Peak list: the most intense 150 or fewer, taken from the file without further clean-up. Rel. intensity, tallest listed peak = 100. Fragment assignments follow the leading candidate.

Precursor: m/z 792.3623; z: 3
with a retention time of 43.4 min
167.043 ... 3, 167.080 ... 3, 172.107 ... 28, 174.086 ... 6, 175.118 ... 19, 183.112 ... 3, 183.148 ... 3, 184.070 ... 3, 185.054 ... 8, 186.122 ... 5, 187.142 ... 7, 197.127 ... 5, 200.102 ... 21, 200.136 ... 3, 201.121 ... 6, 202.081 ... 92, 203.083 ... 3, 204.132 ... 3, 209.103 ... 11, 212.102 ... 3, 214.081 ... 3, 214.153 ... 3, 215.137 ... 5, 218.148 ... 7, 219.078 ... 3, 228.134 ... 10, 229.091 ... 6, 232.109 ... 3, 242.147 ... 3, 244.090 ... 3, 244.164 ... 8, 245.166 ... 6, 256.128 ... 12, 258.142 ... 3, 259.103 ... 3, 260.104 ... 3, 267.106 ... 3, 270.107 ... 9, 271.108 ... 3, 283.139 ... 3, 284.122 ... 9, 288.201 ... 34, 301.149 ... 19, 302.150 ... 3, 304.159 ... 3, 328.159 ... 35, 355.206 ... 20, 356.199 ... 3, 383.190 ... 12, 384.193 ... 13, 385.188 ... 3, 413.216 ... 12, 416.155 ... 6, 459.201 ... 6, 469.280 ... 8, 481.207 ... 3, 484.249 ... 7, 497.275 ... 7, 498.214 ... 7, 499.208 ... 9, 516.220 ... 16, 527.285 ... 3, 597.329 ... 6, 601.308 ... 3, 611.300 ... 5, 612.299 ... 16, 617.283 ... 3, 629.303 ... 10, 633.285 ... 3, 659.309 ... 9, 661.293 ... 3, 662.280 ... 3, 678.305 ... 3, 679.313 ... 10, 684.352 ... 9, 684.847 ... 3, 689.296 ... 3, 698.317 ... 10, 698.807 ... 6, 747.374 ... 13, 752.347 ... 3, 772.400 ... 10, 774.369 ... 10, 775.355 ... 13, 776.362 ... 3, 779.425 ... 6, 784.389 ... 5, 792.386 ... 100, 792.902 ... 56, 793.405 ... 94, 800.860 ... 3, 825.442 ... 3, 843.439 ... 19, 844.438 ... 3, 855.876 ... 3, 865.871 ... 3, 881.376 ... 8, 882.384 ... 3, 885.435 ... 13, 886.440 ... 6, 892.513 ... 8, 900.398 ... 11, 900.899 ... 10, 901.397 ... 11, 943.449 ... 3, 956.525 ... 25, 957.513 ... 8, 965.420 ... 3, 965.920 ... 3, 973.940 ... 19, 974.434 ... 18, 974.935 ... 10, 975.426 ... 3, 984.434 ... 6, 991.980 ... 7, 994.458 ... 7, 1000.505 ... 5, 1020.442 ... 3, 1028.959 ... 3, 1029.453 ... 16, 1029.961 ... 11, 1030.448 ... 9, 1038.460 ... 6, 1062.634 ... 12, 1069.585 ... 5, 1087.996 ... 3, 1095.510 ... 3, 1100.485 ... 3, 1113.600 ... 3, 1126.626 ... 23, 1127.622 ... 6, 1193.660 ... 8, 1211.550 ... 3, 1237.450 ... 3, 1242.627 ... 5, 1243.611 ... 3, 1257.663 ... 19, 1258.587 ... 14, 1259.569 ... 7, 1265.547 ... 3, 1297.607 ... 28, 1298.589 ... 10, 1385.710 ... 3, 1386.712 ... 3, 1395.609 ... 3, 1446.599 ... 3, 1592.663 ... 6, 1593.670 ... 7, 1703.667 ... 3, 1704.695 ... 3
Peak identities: 218.148 y2, 355.206 y3, 484.249 y4, 597.329 y5, 825.442 y7, 413.216 y7^2, 1100.485 y9, 1395.609 y12, 698.317 y12^2, 900.398 y15^2, 973.940 y16^2, 202.081 b2, 301.149 b3, 200.136 y2-H2O, 201.121 y2-NH3, 855.876 y14-H2O^2, 965.420 y16-NH3^2, 1028.959 y17-H2O^2, 1029.453 y17-NH3^2, 184.070 b2-H2O, 185.054 b2-NH3, 283.139 b3-H2O, 284.122 b3-NH3, 629.303 b6-H2O, 174.086 a2, 203.083 b2 M+1, 302.150 b3 M+1, 900.899 y15^2 M+1, 901.397 y15^2 M+2, 965.920 y16-NH3^2 M+1, 974.434 y16^2 M+1, 974.935 y16^2 M+2, 1029.961 y17-NH3^2 M+1
Top hit: SNVQFAE[+57.0215]FHGTC[+57.0215]DDILEHAK (70%)
Neutral mass: 2374.065 Da

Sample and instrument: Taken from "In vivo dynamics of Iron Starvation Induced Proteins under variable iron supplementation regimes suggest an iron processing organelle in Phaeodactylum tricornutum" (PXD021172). Sample species: Phaeodactylum tricornutum. Recorded for this sample: material: cells. The digest was prepared with trypsin. Acquisition instrument: Q Exactive Plus.